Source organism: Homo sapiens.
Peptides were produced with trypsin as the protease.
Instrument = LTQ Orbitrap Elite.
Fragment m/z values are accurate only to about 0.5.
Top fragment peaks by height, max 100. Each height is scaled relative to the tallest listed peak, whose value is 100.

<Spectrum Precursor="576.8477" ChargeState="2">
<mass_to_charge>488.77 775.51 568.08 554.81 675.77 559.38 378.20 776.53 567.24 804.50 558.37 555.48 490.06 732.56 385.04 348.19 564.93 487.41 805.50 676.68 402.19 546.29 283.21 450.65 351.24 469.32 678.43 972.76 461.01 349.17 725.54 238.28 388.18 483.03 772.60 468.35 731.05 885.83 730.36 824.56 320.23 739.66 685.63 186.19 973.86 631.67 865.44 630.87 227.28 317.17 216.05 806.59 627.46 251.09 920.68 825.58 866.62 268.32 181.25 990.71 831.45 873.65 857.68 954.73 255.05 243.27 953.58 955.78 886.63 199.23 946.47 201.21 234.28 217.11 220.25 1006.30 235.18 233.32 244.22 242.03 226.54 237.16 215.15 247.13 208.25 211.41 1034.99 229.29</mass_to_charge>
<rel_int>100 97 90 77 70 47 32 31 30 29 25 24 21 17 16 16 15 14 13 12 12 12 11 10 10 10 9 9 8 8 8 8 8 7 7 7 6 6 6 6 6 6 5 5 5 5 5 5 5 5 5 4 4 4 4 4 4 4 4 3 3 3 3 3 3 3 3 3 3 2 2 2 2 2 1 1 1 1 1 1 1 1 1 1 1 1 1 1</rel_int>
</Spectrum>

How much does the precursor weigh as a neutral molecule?
In daltons, 1151.681, from (m/z − 1.00728) × 2.

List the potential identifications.
#1 TNR(+6.02)PPLSLSR(+6.02) (high)

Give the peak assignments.
181.25 y1
268.32 y2
468.35 y4
678.43 y6
775.51 y7
469.32 y8++
216.05 b2
378.20 b3
772.60 b7
972.76 b9
251.09 y2-NH3
199.23 b2-NH3
568.08 precursor-H2O++
776.53 y7 isotope
973.86 b9 isotope